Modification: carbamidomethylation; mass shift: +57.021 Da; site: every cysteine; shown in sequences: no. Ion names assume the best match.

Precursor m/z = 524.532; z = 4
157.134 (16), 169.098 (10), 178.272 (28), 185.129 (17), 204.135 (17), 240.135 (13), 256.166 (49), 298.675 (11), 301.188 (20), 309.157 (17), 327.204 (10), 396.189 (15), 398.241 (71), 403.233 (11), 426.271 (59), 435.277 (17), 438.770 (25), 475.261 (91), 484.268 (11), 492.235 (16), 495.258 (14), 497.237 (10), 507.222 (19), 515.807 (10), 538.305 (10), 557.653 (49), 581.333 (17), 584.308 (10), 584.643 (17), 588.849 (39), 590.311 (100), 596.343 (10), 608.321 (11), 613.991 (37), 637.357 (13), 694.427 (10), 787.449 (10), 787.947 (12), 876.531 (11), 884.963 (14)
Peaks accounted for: no ion series assigned
Best candidate: unidentified
Observed mass: 2094.099 Da

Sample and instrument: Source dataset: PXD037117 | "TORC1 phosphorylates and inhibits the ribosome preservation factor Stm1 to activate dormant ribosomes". Species in the dataset: Saccharomyces cerevisiae and Homo sapiens. Experimental condition: extract: phosphopeptides (Fe(III)-IMAC enrichment). The measurements were made on Orbitrap Fusion Lumos.